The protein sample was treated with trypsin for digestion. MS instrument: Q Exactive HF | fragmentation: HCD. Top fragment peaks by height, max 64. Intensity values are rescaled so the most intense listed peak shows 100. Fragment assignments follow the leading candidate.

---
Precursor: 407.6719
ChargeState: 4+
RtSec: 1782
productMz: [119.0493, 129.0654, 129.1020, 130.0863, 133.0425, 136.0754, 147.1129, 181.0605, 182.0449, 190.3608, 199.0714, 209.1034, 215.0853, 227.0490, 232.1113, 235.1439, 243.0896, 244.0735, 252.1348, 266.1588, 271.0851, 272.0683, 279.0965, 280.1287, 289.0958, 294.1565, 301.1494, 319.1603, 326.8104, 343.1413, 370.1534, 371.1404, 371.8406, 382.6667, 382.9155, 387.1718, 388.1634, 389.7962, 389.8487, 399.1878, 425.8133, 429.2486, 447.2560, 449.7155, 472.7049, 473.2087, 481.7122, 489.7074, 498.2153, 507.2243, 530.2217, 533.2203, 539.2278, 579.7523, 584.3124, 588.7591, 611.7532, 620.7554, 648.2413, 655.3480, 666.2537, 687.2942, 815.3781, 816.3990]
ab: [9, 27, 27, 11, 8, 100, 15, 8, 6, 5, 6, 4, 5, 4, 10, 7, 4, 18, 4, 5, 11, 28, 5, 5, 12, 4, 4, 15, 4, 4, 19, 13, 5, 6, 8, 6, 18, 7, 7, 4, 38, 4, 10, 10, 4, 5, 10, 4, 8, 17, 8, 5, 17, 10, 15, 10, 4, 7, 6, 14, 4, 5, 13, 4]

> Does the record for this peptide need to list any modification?
Yes. The peptide carries the following: carbamidomethylation on C2, oxidation on M6 and carbamidomethylation on C7.

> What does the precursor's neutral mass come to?
Neutral mass: 1626.658 Da; formula: (m/z − 1.00728) × 4.

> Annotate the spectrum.
mz,ion
129.10,y1-H2O
130.09,y1-NH3
133.04,C(cam) immonium
136.08,Y immonium
147.11,y1
209.10,AH internal
266.16,HK internal
271.09,b2-H2O
272.07,b2-NH3
279.10,YD internal
289.10,b2
301.15,y3-H2O
319.16,y3
370.15,b3-H2O
371.14,b3-NH3
388.16,b3
399.19,y7-H2O^2
429.25,y4-H2O
447.26,y4
449.72,y8-CH4SO^2
472.70,y8-H2O^2
481.71,y8^2
507.22,y9-CH4SO^2
530.22,y9-H2O^2
533.22,b4-H2O
539.23,y9^2
584.31,y5
588.76,y10-CH4SO^2
611.75,y10-H2O^2
620.76,y10^2
648.24,b5-H2O
655.35,y6
666.25,b5
815.38,y7

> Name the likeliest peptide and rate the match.
QC(cam)VYDM(ox)C(cam)AHKGDK
Posterior probability: 99%

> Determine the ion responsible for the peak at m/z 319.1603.
The peak at m/z 319.1603 belongs to y3, i.e. the last 3 residues (GDK), charge 1+.

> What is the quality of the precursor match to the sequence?
m/z (calc) = 407.6720; error = -0.2 ppm.

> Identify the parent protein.
Mucin-2 (Fcgbp, E9Q9C6, Mus musculus), residues 2253 to 2265.